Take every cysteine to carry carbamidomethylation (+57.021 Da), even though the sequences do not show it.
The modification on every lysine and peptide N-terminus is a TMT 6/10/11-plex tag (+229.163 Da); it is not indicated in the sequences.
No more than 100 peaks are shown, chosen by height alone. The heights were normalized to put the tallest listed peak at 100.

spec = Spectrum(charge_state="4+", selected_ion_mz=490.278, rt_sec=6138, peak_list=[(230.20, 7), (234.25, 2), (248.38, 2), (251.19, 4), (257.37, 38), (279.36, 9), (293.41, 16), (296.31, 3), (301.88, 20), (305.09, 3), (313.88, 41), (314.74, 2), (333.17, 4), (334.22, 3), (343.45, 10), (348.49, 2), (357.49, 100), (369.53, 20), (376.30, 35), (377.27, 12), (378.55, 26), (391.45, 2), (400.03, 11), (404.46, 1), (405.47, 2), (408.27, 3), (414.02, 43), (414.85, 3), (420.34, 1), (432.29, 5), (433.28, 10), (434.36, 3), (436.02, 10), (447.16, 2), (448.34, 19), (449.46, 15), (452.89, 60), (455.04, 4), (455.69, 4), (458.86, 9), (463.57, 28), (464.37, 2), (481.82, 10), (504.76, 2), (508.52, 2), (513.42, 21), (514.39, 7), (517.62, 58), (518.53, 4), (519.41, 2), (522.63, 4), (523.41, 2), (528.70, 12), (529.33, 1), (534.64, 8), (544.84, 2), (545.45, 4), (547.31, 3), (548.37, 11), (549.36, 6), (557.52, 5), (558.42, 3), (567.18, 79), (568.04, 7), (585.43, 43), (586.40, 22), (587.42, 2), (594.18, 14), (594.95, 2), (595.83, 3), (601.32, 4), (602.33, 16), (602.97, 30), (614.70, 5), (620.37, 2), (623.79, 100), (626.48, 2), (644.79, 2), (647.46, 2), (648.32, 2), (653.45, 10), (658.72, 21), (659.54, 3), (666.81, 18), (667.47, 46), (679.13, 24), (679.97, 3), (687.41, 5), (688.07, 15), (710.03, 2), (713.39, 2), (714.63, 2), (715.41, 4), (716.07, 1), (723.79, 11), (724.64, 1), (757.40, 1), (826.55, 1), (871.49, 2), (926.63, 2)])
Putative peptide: FAHQLVYDELHK 99%
Elemental formula: C86[13C]8H142N20[15N]2O23
Share of listed intensity explained: 59%
Backbone bonds with an ion: 10 of 11
Residues the ladder does not order: F1-A2
Labelled peaks:
- 376.30: y1
- 513.42: y2
- 257.37: y2²⁺
- 626.48: y3
- 313.88: y3²⁺
- 436.02: y5²⁺
- 517.62: y6²⁺
- 567.18: y7²⁺
- 623.79: y8²⁺
- 687.41: y9²⁺
- 458.86: y9³⁺
- 448.34: b2
- 585.43: b3
- 293.41: b3²⁺
- 357.49: b4²⁺
- 414.02: b5²⁺
- 463.57: b6²⁺
- 544.84: b7²⁺
- 602.33: b8²⁺
- 666.81: b9²⁺
- 723.79: b10²⁺
- 378.55: y7³⁺ or y4²⁺
- 514.39: y2 isotope
- 586.40: b3 isotope

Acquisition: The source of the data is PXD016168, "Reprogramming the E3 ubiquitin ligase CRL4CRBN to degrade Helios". Sample origin: Homo sapiens. Recorded for this sample: run type: fraction series; strain: Jurkat; material: cells; health: T-cell acute lymphoblastic leukemia cell line; time: 4 hours; tmt channels: vehicle (DMSO) x3, ALV1 1 µM, ALV2 1 µM; fraction: 19. The peptides result from digestion with trypsin. Instrument: Orbitrap Fusion Lumos; fragmentation: CID. The fragment scans are low resolution (about ±0.5 m/z).